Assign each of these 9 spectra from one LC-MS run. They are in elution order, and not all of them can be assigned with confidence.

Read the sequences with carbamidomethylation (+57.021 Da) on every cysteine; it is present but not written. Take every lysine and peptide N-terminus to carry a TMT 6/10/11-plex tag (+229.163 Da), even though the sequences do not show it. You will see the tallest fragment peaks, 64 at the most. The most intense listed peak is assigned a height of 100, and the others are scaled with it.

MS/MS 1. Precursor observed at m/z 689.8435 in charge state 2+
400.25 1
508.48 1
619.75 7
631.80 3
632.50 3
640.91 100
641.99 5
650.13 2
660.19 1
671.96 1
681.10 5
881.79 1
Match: GTGRPNS(+79.97)PQR
Conf.: 45%
Next best: GT(+79.97)GRPNSPQR (15%)
Localization is not certain.
Ions assigned (top candidate): y3 = 400.25; precursor-H3PO4++ = 640.91

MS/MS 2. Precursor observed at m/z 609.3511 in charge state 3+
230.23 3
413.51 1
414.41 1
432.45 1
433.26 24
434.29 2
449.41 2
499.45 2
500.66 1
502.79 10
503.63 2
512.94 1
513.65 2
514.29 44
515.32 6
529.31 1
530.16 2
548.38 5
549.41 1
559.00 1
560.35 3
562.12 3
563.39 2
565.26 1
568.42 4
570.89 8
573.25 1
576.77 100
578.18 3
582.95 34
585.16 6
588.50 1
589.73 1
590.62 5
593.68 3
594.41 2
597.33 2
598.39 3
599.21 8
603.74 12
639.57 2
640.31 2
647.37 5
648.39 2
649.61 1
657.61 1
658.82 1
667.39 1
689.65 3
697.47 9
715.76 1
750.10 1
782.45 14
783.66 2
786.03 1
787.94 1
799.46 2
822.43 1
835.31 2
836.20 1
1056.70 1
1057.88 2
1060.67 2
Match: SNT(+79.97)PIKVDGK
Conf.: 70%
Next best: S(+79.97)NTPIKVDGK (30%)
Localization is not certain.
Ions assigned (top candidate): y2 = 433.26; y2 iso1 = 434.29; y5++ = 502.79; b3-H3PO4 = 514.29; b3-H3PO4 iso1 = 515.32; y3-H2O = 530.16; y3 = 548.38; y3 iso1 = 549.41; precursor-H3PO4+++ = 576.77; y7-H2O++ or y7-NH3++ = 599.21; precursor-H2O+++ = 603.74; y4 = 647.37; b8++ = 697.47

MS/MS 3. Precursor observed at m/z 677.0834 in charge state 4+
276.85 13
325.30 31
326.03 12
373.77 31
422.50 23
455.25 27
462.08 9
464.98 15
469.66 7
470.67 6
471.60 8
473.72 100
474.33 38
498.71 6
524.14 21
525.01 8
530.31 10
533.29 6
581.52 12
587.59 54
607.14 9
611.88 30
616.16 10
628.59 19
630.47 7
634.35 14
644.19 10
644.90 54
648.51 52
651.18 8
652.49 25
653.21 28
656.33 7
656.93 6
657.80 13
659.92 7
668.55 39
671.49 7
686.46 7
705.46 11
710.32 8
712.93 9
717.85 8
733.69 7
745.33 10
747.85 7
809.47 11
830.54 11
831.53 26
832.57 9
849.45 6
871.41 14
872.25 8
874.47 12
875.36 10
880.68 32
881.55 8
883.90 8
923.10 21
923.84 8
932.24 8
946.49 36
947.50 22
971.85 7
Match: PQPPPPPPS(+79.97)AASPGATPGSATASAER
Conf.: 90%
Mods: phosphorylation on S9; Matched intensity: 31%; Cleavages seen: 9 of 25
Ions assigned: b4++ = 325.30; b2 = 455.25; y4 = 462.08; y10++ = 473.72; y5 = 533.29; y6 = 634.35; y15-H2O++ = 671.49; y7 = 705.46; b16-H3PO4++ or y9-H2O = 831.53; y9 = 849.45; b16-H2O++ = 871.41; b16++ = 880.68; y20++ = 932.24; y10 = 946.49; y10 iso1 = 947.50

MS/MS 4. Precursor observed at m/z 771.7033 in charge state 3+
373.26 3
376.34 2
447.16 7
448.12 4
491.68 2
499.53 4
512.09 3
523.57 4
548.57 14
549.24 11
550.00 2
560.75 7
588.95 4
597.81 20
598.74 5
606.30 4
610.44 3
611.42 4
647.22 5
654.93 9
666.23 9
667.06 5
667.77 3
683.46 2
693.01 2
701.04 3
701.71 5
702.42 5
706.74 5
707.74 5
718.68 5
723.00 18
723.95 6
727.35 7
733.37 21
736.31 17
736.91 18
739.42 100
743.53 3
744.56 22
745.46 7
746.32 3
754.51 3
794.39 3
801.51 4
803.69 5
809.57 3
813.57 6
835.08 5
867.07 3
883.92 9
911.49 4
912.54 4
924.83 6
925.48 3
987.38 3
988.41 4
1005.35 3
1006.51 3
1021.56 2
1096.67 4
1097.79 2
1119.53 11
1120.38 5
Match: SHSS(+79.97)PSLNPDAS(+79.97)PVTAK
Conf.: 55%
Next best: SHS(+79.97)SPSLNPDAS(+79.97)PVTAK (20%); S(+79.97)HSSPSLNPDAS(+79.97)PVTAK (20%)
Localization is not certain.
Ions assigned (top candidate): y1 = 376.34; y3 = 548.57; y8++ or y9-H3PO4++ = 549.24; y9++ = 597.81; b4-H3PO4 = 610.44; y10++ = 654.93; b10++ = 666.23; b12-H3PO4++ = 736.31; precursor-H3PO4+++ = 739.42; y5 = 744.56; y5 iso1 = 745.46; y6-H3PO4 = 813.57; y6 = 911.49; b8-H3PO4 = 1021.56; y9-H3PO4 = 1096.67; y9-H3PO4 iso1 = 1097.79; b8 = 1119.53; b8 iso1 = 1120.38

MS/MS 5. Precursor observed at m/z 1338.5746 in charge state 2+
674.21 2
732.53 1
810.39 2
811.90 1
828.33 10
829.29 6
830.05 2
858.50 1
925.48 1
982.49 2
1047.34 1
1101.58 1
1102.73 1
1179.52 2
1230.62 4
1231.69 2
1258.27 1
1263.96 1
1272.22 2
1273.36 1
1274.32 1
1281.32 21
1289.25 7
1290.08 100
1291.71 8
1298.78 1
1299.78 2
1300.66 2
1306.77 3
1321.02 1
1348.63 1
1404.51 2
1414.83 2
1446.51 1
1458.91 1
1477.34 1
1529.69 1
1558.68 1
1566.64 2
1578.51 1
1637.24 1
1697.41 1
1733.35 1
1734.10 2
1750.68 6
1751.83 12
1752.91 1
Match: AEAENNSGVESSGYGS(+79.97)PGPTWDR
Conf.: 85%
Mods: phosphorylation on S16; Matched intensity: 57%; Cleavages seen: 3 of 22
Ions assigned: y7 = 828.33; y7 iso1 = 829.29; b10 = 1230.62; b10 iso1 = 1231.69; precursor-H3PO4++ = 1290.08; b11-NH3 = 1300.66; b12 = 1404.51; b16-H3PO4 = 1750.68

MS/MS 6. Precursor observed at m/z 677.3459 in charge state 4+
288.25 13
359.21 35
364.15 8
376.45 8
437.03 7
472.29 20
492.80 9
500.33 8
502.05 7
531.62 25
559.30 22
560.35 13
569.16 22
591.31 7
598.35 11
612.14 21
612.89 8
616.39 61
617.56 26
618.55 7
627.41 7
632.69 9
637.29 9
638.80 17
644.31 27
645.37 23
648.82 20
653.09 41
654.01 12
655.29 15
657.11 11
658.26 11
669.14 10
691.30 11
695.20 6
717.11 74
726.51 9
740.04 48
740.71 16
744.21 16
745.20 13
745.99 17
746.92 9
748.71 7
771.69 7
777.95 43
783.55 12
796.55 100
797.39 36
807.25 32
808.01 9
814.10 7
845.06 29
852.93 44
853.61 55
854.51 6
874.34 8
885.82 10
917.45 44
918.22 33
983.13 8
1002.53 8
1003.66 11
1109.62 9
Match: LDPAQS(+79.97)ASRENLLEEQGSIALR
Conf.: 70%
Next best: LDPAQSAS(+79.97)RENLLEEQGSIALR (25%)
Localization is not certain.
Ions assigned (top candidate): y2 = 288.25; y3 = 359.21; y4 = 472.29; y9++ = 502.05; y5 = 559.30; y6-H2O or a4 = 598.35; y6 = 616.39; y6 iso1 = 617.56; precursor-H3PO4++++ = 653.09; a5 or y7-H2O = 726.51; b11++ = 740.04; y7 = 744.21; b12++ = 796.55; b13++ = 852.93; b14++ = 917.45; y9 = 1002.53

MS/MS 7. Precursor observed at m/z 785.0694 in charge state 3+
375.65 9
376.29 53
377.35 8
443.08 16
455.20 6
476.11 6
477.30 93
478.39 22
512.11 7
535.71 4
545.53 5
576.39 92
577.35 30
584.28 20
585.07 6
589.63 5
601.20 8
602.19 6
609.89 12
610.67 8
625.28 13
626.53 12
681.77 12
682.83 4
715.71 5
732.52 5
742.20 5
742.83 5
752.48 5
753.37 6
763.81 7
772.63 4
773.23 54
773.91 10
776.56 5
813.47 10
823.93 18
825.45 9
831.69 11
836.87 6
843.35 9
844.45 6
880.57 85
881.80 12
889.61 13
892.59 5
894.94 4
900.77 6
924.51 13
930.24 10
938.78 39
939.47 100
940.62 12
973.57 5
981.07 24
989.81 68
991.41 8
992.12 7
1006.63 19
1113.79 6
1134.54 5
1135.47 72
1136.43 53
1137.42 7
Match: ADS(+79.97)VPNLEPSEESLVTK
Conf.: 98%
Mods: phosphorylation on S3; Matched intensity: 58%; Cleavages seen: 6 of 16
Ions assigned: y1 = 376.29; y1 iso1 = 377.35; y2 = 477.30; y2 iso1 = 478.39; y3 = 576.39; y3 iso1 = 577.35; b4-H3PO4 = 584.28; y9++ = 609.89; y5 = 776.56; b13-H2O++ = 823.93; b14-H2O++ = 880.57; b14++ = 889.61; b15++ = 938.78; b16++ = 989.81; b7 = 1006.63; b9-H3PO4 = 1134.54; b8 = 1135.47; b8 iso1 = 1136.43

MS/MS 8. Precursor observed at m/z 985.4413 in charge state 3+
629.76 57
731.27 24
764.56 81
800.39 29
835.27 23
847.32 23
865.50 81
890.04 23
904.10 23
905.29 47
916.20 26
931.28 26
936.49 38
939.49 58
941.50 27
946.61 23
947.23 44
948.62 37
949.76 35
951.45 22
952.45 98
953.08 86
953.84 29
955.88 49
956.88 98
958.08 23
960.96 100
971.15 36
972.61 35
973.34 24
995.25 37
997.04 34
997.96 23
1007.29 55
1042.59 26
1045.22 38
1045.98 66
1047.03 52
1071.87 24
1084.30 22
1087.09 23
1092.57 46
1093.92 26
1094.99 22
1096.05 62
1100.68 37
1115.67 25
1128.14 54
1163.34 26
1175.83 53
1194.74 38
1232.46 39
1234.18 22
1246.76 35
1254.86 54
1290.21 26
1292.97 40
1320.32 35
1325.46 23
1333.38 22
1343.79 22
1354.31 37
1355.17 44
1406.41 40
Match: LSDGEYIS(+79.97)DGEEGEDAITGDTDK
Conf.: 35%
Next best: LSDGEY(+79.97)ISDGEEGEDAITGDTDK (15%); LS(+79.97)DGEYISDGEEGEDAITGDTDK (5%)
Localization is not certain.
Ions assigned (top candidate): b5 = 731.27; y5 = 764.56; b14-H3PO4++ or y6-H2O = 847.32; y6 = 865.50; precursor-H3PO4+++ = 953.08; b18-H2O++ = 1087.09; b18++ = 1096.05; b19-H2O++ = 1115.67; b21++ = 1232.46; b22++ = 1290.21

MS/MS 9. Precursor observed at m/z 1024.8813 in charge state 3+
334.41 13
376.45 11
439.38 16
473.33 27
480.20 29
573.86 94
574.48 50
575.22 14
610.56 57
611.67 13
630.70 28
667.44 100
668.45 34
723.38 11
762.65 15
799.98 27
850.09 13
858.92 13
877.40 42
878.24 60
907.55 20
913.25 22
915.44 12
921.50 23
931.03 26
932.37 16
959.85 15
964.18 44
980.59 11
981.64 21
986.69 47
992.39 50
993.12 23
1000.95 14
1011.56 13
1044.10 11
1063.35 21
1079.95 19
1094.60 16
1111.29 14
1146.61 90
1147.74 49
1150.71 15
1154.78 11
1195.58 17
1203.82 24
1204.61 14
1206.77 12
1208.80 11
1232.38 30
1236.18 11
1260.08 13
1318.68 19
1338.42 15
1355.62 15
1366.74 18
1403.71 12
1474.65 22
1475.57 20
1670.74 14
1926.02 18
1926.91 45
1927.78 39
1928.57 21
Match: GIPLPTGDTS(+79.97)PEPELLPGDPLPPPK
Conf.: 80%
Next best: GIPLPTGDT(+79.97)SPEPELLPGDPLPPPK (15%)
Localization is not certain.
Ions assigned (top candidate): y4++ = 334.41; y6++ = 439.38; y2 = 473.33; y9++ = 573.86; y4 = 667.44; y4 iso1 = 668.45; y13++ = 799.98; b15-H3PO4++ = 858.92; y6 = 877.40; b15++ = 907.55; y15++ = 913.25; b16-H3PO4++ = 915.44; b16++ = 964.18; b8 = 980.59; precursor-H3PO4+++ = 992.39; y9 = 1146.61; y9 iso1 = 1147.74; b21-H3PO4++ = 1154.78; b21++ = 1203.82; y21++ = 1232.38; b12 = 1474.65; b12 iso1 = 1475.57; b17-H3PO4 = 1926.02; b16 = 1926.91; b16 iso1 = 1927.78

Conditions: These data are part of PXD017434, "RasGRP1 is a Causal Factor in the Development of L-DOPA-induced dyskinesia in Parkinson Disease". Sample species: Mus musculus. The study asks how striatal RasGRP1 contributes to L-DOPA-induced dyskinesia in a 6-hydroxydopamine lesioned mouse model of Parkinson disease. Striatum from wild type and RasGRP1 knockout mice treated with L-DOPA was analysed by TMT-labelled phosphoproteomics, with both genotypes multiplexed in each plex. Striatum lysed in RIPA, acetone precipitated, reduced/alkylated, trypsin digested, TMT labelled and pooled; phosphopeptides enriched with Fe-NTA; nanoLC on PepMap C18 (240 min gradient), Orbitrap Fusion SPS-MS3. Experimental condition: material: striatum; treatment: L-DOPA; extract: phosphopeptide enrichment (Fe-NTA). Cleavage enzyme: trypsin. Fragmentation: CID; instrument: Orbitrap Fusion. The fragment scans are low resolution (about ±0.5 m/z).